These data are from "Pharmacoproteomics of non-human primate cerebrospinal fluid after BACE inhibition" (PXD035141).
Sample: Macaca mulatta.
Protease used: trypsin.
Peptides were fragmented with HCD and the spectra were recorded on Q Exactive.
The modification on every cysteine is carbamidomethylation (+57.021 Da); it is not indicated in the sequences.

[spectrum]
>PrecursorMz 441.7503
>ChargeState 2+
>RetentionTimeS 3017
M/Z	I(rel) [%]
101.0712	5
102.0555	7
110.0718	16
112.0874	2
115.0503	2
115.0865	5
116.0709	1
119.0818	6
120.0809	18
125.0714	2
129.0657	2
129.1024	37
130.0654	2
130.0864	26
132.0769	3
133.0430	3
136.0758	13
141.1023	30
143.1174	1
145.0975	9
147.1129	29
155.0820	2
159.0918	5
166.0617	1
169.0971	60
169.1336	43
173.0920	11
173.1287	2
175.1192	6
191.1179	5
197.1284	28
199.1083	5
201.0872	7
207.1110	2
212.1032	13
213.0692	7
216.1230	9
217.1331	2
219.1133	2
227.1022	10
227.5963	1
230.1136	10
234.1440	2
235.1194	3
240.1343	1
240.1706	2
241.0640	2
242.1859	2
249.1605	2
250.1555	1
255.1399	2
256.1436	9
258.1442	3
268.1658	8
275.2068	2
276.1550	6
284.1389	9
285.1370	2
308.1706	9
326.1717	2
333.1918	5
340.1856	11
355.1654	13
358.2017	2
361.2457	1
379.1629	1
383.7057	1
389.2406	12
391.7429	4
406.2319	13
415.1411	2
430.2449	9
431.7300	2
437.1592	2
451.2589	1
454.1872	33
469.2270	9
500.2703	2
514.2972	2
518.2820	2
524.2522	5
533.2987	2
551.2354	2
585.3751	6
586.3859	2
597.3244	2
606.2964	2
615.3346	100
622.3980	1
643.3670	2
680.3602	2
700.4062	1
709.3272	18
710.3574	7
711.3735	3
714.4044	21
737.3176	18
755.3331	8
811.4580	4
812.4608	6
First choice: APVPELEK - 99%
Modified residues: none
Chemical formula: C40H67N9O13
Calculated monoisotopic mass: 881.4858 Da
Precursor error: +0.2 ppm
Backbone bonds with an ion: 7 of 7
Neutral mass: 881.486 Da
Peak assignments: y5 at 615.33, b2 at 169.10, y1-H2O at 129.10, a2 at 141.10, y1 at 147.11, y1-NH3 at 130.09, y6 at 714.40, y7(2+) at 406.23, y3 at 389.24, PEL internal at 340.19, PELE internal at 469.23, y5(2+) at 308.17, b3 at 268.17, immonium E at 102.06, y2 at 276.16, y7 at 811.46, y2-H2O at 258.14, y4 at 518.28, y5-H2O at 597.32, y4-H2O at 500.27, a3 at 240.17, VPE internal at 326.17, b3-H2O at 250.16